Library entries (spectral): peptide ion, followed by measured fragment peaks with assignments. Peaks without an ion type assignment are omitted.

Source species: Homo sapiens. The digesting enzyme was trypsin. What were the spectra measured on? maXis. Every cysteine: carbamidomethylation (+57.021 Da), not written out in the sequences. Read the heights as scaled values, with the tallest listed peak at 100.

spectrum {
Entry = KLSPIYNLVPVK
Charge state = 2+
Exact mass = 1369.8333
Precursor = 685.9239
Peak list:
242.187 | 8 <b2>
329.223 | 17 <b3>
343.234 | 82 <y3>
442.304 | 17 <y4>
555.379 | 9 <y5>
669.423 | 8 <y6>
676.921 | 8 <prec-H2O^2+>
816.468 | 18 <b7>
832.492 | 30 <y7>
912.511 | 12 <b8-NH3>
929.538 | 16 <b8>
945.564 | 14 <y8>
1000.620 | 14 <a9>
1011.592 | 7 <b9-NH3>
1028.615 | 100 <b9>
1042.635 | 72 <y9>
1129.662 | 83 <y10>
1225.726 | 18 <y11-NH3>
}
Probability: 0.99

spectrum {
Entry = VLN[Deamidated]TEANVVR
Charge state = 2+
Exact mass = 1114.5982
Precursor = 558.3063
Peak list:
470.281 | 7 <y4-NH3>
487.297 | 12 <y4>
499.758 | 7 <y9-H2O^2+>
687.375 | 24 <y6>
743.343 | 15 <b7>
788.416 | 17 <y7>
903.454 | 100 <y8>
1016.543 | 16 <y9>
}
Probability: 0.99